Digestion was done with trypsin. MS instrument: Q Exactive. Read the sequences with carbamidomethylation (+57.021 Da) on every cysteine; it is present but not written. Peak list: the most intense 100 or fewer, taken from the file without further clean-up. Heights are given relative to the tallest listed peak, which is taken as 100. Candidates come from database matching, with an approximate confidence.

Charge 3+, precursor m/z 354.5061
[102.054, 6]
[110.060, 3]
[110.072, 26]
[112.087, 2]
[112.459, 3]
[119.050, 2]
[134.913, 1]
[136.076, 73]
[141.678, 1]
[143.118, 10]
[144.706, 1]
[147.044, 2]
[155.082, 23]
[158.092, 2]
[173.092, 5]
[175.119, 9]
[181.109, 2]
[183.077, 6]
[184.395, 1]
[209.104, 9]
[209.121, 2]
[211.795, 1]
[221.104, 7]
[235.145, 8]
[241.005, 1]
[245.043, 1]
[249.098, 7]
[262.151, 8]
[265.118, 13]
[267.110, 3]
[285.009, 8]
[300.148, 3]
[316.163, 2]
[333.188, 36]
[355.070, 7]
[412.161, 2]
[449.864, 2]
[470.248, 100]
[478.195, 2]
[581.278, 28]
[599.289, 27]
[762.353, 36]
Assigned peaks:
- y1, 175.119
- y2, 262.151
- y3, 333.188
- y4, 470.248
- y5, 599.289
- y5(2+), 300.148
- y6, 762.353
- y1-NH3, 158.092
- y3-NH3, 316.163
- y5-H2O, 581.278
- b2-H2O, 183.077
- a1, 102.054
- a2, 173.092
- int(HA-CO), 181.109
- int(HA), 209.104
- int(EH-H2O), 249.098
- int(EH), 267.110
- imm H, 110.072
- imm R-NH3, 112.087
- imm Y, 136.076
Rank 1: EAVYEHASR
Estimated probability: 99%
Other candidates: n/a
Modified residues: none